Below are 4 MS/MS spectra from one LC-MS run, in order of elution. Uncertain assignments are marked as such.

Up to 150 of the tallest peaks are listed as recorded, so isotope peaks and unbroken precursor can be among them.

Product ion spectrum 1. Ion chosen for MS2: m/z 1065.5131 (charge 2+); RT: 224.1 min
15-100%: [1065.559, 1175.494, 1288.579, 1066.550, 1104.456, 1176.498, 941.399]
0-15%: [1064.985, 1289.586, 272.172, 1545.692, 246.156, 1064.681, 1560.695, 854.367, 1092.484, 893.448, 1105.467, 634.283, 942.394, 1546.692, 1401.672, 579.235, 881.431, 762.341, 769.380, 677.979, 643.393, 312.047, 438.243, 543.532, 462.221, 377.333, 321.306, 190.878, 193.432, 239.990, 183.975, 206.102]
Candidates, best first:
* LLNNEGSLLAYSGYGDTDAR as its M+1 isotope 0.80
* LLN[Deamidated]NEGSLLAYSGYGDTDAR 0.05
* anything else 0.15
Annotated peaks for the leading candidate: 246.16 y2, 462.22 y4, 634.28 y6, 854.37 y8, 941.40 y9, 1104.46 y10, 1175.49 y11, 1288.58 y12, 1401.67 y13, 1545.69 y15, 579.24 y11-H2O++, 438.24 b4-NH3, 942.39 y9 13C, 1105.47 y10 13C, 1176.50 y11 13C, 1289.59 y12 13C, 1546.69 y15 13C

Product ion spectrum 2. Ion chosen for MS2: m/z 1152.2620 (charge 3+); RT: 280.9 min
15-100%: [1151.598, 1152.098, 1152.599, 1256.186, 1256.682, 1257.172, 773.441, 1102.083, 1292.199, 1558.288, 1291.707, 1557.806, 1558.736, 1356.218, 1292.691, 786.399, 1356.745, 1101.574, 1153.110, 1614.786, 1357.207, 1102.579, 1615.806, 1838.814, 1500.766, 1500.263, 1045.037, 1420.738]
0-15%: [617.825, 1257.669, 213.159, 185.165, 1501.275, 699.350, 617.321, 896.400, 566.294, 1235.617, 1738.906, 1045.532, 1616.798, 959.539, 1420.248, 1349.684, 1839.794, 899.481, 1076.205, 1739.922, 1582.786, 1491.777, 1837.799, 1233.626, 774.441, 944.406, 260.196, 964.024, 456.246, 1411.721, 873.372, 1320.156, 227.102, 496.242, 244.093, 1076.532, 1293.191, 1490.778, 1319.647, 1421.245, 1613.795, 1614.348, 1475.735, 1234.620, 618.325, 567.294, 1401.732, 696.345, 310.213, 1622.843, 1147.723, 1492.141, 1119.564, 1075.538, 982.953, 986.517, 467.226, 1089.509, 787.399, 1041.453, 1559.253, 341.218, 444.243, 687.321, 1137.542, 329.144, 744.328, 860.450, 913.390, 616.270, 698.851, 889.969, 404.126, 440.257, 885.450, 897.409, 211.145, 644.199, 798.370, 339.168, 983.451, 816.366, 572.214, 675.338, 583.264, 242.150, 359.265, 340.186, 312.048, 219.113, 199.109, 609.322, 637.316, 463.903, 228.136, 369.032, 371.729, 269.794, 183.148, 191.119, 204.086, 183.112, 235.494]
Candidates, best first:
* VLQDC[Carbamidomethyl]QEAPLVLYRPVGDQWQSVPESTVLK 0.99
Annotated peaks: 260.20 y2, 359.27 y3, 773.44 y7, 959.54 y9, 1401.73 y12, 885.45 y16++, 1045.04 y18++, 1101.57 y19++, 1256.19 y22++, 1291.71 y23++, 1356.22 y24++, 1420.25 y25++, 1500.26 y26++, 1557.81 y27++, 213.16 b2, 341.22 b3, 456.25 b4, 616.27 b5, 744.33 b6, 873.37 b7, 944.41 b8, 1041.45 b9, 1411.72 y25-NH3++, 1491.78 y26-NH3++, 1137.54 b10-NH3, 1235.62 b11-H2O, 1349.68 b12-NH3, 185.17 a2, 183.15 internal-PL-CO, 199.11 internal-PE-CO, 211.15 internal-PL, 227.10 internal-PE, 242.15 internal-LQ, 244.09 internal-QD, 310.21 internal-PLV, 329.14 internal-QEA, 774.44 y7 13C, 1045.53 y18++ 13C, 1102.08 y19++ 13C, 1102.58 y19++ 13C2, 1256.68 y22++ 13C, 1292.20 y23++ 13C, 1292.69 y23++ 13C2, 1293.19 y23++ 13C3, 1420.74 y25++ 13C, 1421.25 y25++ 13C2, 1500.77 y26++ 13C, 1501.28 y26++ 13C2

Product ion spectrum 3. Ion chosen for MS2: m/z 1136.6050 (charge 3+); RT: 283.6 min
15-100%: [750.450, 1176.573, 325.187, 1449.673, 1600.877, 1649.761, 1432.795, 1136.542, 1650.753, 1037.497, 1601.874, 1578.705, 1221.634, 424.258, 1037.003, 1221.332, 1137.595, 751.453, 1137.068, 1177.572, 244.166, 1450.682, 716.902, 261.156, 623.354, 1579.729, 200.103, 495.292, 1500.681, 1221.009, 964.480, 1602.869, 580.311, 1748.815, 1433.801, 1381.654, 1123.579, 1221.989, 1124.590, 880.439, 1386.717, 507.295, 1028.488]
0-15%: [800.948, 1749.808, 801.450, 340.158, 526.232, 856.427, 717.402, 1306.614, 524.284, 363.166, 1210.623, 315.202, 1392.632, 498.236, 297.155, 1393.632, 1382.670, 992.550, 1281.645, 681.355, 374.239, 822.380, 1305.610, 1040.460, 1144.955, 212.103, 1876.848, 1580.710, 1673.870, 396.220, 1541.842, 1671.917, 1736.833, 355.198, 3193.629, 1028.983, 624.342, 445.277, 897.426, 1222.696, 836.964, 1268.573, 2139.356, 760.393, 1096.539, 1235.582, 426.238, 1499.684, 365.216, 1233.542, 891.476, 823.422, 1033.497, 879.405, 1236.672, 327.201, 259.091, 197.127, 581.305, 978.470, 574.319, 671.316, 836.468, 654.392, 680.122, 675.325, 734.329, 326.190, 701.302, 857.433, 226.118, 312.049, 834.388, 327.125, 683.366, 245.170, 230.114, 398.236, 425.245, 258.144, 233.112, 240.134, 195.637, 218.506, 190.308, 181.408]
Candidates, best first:
* GAQELLRVLRAQPVQVAEGSEPDGFWEALGGK 0.90
Annotated peaks: 261.16 y3, 374.24 y4, 445.28 y5, 574.32 y6, 760.39 y7, 964.48 y9, 1176.57 y11, 1305.61 y12, 1392.63 y13, 1449.67 y14, 1578.71 y15, 1649.76 y16, 1748.82 y17, 1876.85 y18, 1037.00 y20++, 1028.49 y20-NH3++, 425.25 b8-H2O++, 297.16 internal-AQP, 325.19 internal-QPV, 327.20 internal-VQV, 424.26 internal-PVQV, 495.29 internal-PVQVA, 326.19 internal-QPV 13C, 1028.98 y20-NH3++ 13C, 1037.50 y20++ 13C, 1177.57 y11 13C, 1306.61 y12 13C, 1393.63 y13 13C, 1450.68 y14 13C, 1650.75 y16 13C, 1749.81 y17 13C

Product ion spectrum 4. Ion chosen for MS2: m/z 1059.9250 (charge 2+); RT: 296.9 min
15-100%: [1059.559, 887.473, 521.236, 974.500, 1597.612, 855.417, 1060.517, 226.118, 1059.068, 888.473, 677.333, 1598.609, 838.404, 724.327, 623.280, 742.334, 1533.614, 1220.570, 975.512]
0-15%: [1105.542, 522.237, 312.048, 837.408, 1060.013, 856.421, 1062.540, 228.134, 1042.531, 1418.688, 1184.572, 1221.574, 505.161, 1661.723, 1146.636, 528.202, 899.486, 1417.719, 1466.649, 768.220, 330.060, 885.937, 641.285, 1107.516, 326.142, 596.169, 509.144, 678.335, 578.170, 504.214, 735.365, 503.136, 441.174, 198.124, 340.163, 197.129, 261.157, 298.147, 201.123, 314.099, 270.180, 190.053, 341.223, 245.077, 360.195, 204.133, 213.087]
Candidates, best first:
* [Carbamyl]-MEDSM[Oxidation]DMDMSPLRPQNY 0.60
* [Carbamyl]-M[Oxidation]EDSMDMDMSPLRPQNY 0.35
The peaks do not settle the modification site.
Annotated peaks for the leading candidate: 521.24 y4, 677.33 y5, 887.47 y7, 974.50 y8, 1105.54 y9, 1220.57 y10, 1466.65 y12, 768.22 b6, 504.21 y4-NH3, 340.16 internal-PQN, 522.24 y4 13C, 678.34 y5 13C, 888.47 y7 13C, 975.51 y8 13C, 1221.57 y10 13C

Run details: The sample was prepared from Homo sapiens. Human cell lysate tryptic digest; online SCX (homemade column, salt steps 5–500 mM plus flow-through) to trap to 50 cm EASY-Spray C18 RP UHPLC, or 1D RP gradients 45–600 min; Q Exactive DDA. Sample details: material: cell lysate tryptic digest; method: 1D RP UHPLC-MS/MS, 480 min gradient. The fragmentation method was HCD.